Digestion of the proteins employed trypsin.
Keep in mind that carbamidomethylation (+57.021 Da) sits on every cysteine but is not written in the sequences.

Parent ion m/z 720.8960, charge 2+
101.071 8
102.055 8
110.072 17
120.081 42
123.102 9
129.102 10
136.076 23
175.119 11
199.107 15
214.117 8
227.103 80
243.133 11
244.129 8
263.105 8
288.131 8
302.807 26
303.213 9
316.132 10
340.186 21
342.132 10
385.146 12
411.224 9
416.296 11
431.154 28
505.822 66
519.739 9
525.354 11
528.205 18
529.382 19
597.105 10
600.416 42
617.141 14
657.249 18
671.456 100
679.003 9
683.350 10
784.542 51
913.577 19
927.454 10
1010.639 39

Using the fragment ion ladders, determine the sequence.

Charge 2+ and m/z 720.8960 put the neutral mass of the precursor at 1439.777 Da.

The y series is read from the C-terminus and starts from water plus a proton (19.018):
y2 303.213: +284.195 = a gap that may be K + R (this step gives no order)
y3 416.296: +113.083 = L/I
y4 529.382: +113.086 = L/I
y5 600.416: +71.034 = A
y6 671.456: +71.040 = A
y7 784.542: +113.086 = L/I
y8 913.577: +129.035 = E
y9 1010.639: +97.062 = P
MH+ minus the last y ion: 430.15 = residues left unassigned

Starting from a proton (1.007), the b series reads from the N-terminus:
b ion 316.132: +315.125 = a gap that may be E + W (this step gives no order)
b ion 431.154: +115.022 = D
b ion 528.205: +97.051 = P
b ion 657.249: +129.044 = E

What the steps support is <gap 315.125>DPELAALL<gap 284.195>; they leave the rest open. L = Leu or Ile.

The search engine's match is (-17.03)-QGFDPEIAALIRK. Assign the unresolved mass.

315.125 Da is (-17.03)-QGF, whose residues add up to 315.122.
284.195 Da is RK, whose residues add up to 284.196.
Calculated mass 1439.777 Da; observed 1439.777 Da.

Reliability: near certain
Identified fragments: 303.21 = y2+, 416.30 = y3+, 529.38 = y4+, 600.42 = y5+, 671.46 = y6+, 784.54 = y7+, 913.58 = y8+, 1010.64 = y9+, 505.82 = y9++, 316.13 = b3+, 431.15 = b4+, 528.21 = b5+, 657.25 = b6+, 129.10 = y1-H2O+, 288.13 = a3+, 199.11 = internal-PE-CO, 227.10 = internal-PE, 243.13 = internal-EI, 340.19 = internal-PEI, 411.22 = internal-PEIA, 101.07 = imm Q, 102.06 = imm E, 120.08 = imm F